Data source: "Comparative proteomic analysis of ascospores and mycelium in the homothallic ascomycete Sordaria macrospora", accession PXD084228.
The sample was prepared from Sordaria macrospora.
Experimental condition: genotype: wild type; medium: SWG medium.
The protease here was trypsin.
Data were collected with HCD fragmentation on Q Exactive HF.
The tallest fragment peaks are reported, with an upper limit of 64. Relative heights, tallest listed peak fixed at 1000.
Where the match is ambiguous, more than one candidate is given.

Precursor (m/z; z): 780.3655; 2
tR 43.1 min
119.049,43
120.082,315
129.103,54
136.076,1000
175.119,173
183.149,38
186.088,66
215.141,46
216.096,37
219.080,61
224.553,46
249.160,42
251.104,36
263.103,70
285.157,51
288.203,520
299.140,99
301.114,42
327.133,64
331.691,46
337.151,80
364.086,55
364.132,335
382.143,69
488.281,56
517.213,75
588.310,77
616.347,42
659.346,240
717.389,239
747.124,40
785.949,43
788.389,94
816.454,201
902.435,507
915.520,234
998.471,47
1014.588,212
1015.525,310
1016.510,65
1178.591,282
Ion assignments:
136.076  imm(Y)
288.203  y2
902.435  y8
364.132  b3-H2O
1015.525  y9
1178.591  y10
659.346  y6
175.119  y1
299.140  internal YY-CO
788.389  y7
588.310  y5
382.143  b3
186.088  internal AN
327.133  internal YY
219.080  b2
301.114  internal AND
251.104  internal SY
Call: MSYYLNEAANDLR 0.99
Modifications: none | Monoisotopic mass: 1558.7086 Da | Mass error: +5.0 ppm | Explained intensity: 65% | Cleavages seen: 9 of 12 | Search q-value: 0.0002 | Protein match: Carnitine O-acetyltransferase, mitochondrial (SMACR_01845, A0A8S9A5W8) | Order not fixed by the main ion series: M1-S2, A9-D11